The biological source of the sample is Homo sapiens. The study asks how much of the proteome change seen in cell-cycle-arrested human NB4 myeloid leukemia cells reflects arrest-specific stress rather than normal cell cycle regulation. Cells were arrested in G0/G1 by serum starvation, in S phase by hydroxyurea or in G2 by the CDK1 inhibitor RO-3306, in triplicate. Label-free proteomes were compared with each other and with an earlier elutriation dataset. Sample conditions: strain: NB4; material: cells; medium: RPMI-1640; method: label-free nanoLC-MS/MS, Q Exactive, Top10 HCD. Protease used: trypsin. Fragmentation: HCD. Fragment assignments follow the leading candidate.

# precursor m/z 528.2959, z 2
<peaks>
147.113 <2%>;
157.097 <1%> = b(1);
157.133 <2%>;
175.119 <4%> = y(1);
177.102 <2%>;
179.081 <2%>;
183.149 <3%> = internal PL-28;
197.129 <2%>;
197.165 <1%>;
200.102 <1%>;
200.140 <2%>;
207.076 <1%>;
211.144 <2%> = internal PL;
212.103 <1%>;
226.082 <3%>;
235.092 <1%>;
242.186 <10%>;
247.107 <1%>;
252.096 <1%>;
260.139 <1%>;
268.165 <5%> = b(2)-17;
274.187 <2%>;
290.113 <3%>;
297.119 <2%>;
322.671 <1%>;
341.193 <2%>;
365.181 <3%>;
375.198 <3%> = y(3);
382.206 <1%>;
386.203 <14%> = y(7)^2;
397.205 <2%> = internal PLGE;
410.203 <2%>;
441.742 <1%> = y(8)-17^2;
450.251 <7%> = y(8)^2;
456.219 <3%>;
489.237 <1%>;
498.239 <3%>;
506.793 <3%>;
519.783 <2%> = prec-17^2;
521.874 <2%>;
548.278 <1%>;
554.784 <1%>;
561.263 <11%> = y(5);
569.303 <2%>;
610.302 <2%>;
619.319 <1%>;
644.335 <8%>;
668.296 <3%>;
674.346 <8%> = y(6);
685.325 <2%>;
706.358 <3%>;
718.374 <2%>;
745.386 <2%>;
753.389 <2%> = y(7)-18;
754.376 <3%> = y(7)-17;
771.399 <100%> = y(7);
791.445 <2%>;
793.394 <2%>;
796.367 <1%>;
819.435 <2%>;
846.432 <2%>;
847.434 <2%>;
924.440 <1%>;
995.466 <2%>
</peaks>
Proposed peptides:
1. [Carbamyl]-LKPLGEAER [99%]
Molecular formula: C45H78N14O15; Monoisotopic mass: 1054.5771 Da; Share of listed intensity explained: 62%; Cleavages seen: 6 of 8; Neutral mass: 1054.577 Da; Residues the ladder does not order: G5-E6, A7-E8